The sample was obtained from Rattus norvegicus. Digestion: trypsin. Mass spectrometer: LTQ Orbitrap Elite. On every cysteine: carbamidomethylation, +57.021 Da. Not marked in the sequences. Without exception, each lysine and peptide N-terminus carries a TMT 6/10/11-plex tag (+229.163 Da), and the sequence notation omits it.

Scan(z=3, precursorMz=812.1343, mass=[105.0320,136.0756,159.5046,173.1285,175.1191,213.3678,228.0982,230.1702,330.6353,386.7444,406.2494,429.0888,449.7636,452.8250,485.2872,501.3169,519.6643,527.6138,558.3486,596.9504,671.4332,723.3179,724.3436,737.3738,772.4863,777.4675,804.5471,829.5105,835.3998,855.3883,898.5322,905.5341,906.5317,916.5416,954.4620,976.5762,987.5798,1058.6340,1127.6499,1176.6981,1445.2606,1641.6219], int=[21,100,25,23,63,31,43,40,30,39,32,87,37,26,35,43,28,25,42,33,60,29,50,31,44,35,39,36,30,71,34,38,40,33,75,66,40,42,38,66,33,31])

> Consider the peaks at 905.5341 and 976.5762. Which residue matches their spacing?
They sit 71.0421 apart, and that matches alanine (A) (residue mass 71.0371).

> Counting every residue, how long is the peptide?
21 residues.

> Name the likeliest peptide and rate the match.
QVTITGSAASISLAQYLINVR - 99%

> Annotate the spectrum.
136.0756: imm Y; 175.1191: y1; 501.3169: y4; 558.3486: b3; 671.4332: b4; 772.4863: b5; 777.4675: y6; 829.5105: b6; 898.5322: b7-H2O; 905.5341: y7; 906.5317: y7 iso1; 916.5416: b7; 976.5762: y8; 987.5798: b8; 1058.6340: b9; 1127.6499: b10-H2O; 1176.6981: y10

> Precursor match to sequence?
m/z (calc) = 812.1337; error = +0.7 ppm.

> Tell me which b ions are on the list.
b3, b4, b5, b6, b7, b8 and b9.

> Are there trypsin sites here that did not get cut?
No site was missed.

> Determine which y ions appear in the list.
y1, y4, y6, y7, y8 and y10.